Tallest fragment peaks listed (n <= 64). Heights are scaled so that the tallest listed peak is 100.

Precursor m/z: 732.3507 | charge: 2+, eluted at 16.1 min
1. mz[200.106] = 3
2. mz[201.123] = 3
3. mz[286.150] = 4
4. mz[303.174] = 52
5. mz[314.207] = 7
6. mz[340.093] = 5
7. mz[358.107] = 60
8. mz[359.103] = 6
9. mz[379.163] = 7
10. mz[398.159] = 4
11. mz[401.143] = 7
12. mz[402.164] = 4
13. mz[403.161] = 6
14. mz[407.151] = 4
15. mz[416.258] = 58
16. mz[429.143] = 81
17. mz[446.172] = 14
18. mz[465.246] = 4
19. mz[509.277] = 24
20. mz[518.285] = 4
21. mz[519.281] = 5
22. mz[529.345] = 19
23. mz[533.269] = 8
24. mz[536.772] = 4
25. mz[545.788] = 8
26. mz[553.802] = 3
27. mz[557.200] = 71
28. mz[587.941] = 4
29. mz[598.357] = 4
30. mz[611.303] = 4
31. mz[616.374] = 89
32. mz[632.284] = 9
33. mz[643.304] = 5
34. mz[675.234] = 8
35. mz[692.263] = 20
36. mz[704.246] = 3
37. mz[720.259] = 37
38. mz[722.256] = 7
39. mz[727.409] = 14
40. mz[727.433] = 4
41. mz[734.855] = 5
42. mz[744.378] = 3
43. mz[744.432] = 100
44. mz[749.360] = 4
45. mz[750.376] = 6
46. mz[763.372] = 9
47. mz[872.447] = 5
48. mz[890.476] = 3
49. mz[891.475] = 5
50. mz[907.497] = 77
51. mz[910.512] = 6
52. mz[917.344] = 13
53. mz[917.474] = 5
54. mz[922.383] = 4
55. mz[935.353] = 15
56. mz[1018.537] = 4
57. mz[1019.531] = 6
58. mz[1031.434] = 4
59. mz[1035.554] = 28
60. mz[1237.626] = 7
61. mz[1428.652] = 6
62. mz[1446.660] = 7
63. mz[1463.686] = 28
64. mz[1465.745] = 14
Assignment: (-18.01)-EDMAQYQSLIQR [fair, 75%]
Neutral mass: 1462.687 Da
Annotated peaks: 303.174: y2, 416.258: y3, 529.345: y4, 616.374: y5, 744.432: y6, 907.497: y7, 1035.554: y8, 518.285: y8^2, 553.802: y9^2, 1237.626: y10, 358.107: b3, 429.143: b4, 557.200: b5, 720.259: b6, 935.353: b8, 286.150: y2-NH3, 598.357: y5-H2O, 727.409: y6-NH3, 890.476: y7-NH3, 1018.537: y8-NH3, 509.277: y8-H2O^2, 340.093: b3-H2O, 917.344: b8-H2O, 692.263: a6, 1463.686: p, 201.123: internal-SL, 314.207: internal-SLI, 379.163: internal-YQS, 446.172: internal-DMAQ

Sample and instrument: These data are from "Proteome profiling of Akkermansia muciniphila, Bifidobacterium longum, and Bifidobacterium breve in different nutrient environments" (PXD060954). The biological material was derived from Akkermansia muciniphila ATCC BAA-835. Conditions of this sample: strain: ATCC BAA-835; treatment: monoculture; medium: BHI base medium; material: cell pellet; time: 24 h. The peptides come from proteins digested with trypsin. Acquisition instrument: timsTOF Pro.